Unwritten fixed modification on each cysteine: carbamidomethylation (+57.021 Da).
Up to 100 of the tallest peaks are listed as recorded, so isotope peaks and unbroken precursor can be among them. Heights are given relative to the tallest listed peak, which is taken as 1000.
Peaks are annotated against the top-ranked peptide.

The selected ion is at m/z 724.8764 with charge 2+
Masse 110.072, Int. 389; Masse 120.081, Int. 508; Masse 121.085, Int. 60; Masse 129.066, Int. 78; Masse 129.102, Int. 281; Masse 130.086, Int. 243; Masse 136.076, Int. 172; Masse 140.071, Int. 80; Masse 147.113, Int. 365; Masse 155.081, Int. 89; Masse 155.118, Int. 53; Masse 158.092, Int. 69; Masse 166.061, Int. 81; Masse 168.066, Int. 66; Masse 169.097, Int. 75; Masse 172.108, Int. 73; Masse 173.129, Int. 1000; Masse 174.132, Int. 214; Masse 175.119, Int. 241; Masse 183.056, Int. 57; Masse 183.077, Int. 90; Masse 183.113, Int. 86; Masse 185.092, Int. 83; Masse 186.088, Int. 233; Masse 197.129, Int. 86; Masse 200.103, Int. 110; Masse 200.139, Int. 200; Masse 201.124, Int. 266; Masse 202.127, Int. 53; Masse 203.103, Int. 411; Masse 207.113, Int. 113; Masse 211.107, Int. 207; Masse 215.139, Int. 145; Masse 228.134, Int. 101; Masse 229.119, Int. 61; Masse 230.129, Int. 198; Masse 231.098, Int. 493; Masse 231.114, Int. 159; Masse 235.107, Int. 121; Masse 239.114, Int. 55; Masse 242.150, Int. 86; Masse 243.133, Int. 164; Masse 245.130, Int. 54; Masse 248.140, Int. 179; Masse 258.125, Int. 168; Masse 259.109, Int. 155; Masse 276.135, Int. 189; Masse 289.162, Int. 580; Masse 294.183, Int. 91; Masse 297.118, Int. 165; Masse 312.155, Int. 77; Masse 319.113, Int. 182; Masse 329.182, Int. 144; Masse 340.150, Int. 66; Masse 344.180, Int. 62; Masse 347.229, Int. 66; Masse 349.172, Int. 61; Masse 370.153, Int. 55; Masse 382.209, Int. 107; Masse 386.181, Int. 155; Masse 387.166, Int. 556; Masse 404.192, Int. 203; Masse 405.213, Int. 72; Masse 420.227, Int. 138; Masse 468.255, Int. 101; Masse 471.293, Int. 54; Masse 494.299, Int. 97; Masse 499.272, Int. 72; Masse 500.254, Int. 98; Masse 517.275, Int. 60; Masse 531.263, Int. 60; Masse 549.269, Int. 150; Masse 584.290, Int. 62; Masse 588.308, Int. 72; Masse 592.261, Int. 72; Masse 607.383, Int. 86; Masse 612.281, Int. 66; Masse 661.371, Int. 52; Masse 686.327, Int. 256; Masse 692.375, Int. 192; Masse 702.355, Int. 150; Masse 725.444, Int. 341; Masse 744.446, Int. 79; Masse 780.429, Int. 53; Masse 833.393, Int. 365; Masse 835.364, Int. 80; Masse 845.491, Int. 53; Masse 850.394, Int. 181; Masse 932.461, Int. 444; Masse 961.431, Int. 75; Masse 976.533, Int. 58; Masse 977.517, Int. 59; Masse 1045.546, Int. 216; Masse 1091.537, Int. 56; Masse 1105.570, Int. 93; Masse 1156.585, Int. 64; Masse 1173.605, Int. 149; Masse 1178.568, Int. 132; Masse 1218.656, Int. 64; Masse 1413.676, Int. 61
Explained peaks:
147.113 y1 +K
347.229 y3 +SL
494.299 y4 +F
607.383 y5 +L
744.446 y6 +H
845.491 y7 +T
976.533 y8 +M
1105.570 y9 +E
1218.656 y10 +L
231.098 b2 +TE
344.180 b3 +L
129.102 y1-H2O
130.086 y1-NH3
203.103 a2
370.153 internal MTH
110.072 immonium H
120.081 immonium F
121.085 immonium F isotope
Peptide call: TELEMTHLFSLK [very strong]
Mods: none | Molecular formula: C65H105N15O20S | Calculated mass: 1447.7381 Da | Matched intensity: 22% | From protein: Mitochondrial import receptor subunit TOM70 (SFRICE005413.2, A0A2H1VZ49) | Residues: 517-528 | Order not fixed by the main ion series: T1-E2, S10-L11
Looks chimeric with: QFQIVMNALDNR (2+), giving y1 175.119, b2 276.135, y2 289.162, b3 404.192, b4 517.275, y5 588.308, y6 702.355, y7 833.393, b8 932.461, b9 1045.546, y10 1173.605

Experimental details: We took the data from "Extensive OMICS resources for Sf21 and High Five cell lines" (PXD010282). Species listed for the study: Spodoptera frugiperda and Trichoplusia ni. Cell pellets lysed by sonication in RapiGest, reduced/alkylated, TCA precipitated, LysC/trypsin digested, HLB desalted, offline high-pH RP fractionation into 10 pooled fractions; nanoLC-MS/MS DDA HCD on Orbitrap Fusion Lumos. Proteins were subjected to digestion with trypsin. The peak lists were processed by MaxQuant, which moves fragments of known charge to their 1+ m/z.